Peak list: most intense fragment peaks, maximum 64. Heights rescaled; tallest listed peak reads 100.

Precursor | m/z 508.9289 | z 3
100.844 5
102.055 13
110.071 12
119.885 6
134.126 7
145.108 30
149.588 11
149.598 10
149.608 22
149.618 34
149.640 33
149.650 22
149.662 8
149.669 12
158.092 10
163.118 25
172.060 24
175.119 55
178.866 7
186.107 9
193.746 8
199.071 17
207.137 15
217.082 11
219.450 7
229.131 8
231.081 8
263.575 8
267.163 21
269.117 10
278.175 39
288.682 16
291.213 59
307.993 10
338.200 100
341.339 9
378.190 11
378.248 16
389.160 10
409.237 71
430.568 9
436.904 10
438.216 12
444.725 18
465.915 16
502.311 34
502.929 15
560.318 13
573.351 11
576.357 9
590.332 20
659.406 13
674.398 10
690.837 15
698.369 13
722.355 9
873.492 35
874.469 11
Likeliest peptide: [Acetyl]-SSESEK[iTRAQ4plex]DK[iTRAQ4plex]ER [0.98]
Modified residues: acetylation on the N-terminus, an iTRAQ 4-plex tag on K6 and an iTRAQ 4-plex tag on K8 | Error: -1.5 ppm | Matched intensity: 22% | Cleavages seen: 5 of 9
Identified fragments: 102.055 a1; 145.108 cleaved tag; 158.092 y1-NH3; 175.119 y1; 199.071 b2-H2O; 217.082 b2; 288.682 y3(2+); 436.904 y8(3+); 465.915 y9(3+); 502.929 parent-H2O(3+); 576.357 y3; 590.332 y7(2+); 698.369 y9(2+)

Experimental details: Derived from Mus musculus. Experimental condition: material: sperm; itraq mix: Cmtm4 knockout and wild type. Proteolysis was carried out with trypsin. Recorded on Q Exactive.